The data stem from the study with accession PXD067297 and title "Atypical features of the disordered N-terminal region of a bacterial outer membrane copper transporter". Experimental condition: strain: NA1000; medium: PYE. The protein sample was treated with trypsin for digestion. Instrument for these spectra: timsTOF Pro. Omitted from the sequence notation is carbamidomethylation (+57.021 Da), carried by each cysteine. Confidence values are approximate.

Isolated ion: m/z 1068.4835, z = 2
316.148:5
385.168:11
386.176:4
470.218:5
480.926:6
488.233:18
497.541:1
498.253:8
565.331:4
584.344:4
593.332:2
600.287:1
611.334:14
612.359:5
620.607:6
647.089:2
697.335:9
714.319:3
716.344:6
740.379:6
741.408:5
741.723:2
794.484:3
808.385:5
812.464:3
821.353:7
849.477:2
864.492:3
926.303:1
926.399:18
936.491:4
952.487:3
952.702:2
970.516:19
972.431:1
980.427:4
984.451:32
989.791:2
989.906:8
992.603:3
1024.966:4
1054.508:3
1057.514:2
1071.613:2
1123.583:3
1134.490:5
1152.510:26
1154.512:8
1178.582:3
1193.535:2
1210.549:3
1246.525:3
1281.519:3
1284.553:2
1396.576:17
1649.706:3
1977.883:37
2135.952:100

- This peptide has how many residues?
  Number of residues: 19.

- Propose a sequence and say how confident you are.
  SAPEIIEDEPEPDPEPEDK
Conf.: confident

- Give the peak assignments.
  2135.952 is parent | 1977.883 is y17 | 984.451 is b9 | 1152.510 is y10 | 488.233 is y4 | 926.399 is y8 | 1396.576 is y12 | 611.334 is b6 | 385.168 is b4 | 697.335 is internal-PEIIED | 498.253 is b5 | 740.379 is b7 | 470.218 is y4-H2O | 1134.490 is y10-H2O | 980.427 is y17-H2O++ | 1024.966 is y18++ | 714.319 is y6 | 1210.549 is b11 | 593.332 is b6-H2O

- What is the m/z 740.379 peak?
  The ion at m/z 740.379 is b7, corresponding to the first 7 residues (SAPEIIE), charge 1+.

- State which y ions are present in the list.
  y4, y6, y8, y10, y12, y17 and y18.

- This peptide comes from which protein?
  Adapter for ClpXP proteolysis of tmRNA-tagged proteins SspB (sspB, A0A0H3C8F2), residues 122 to 140.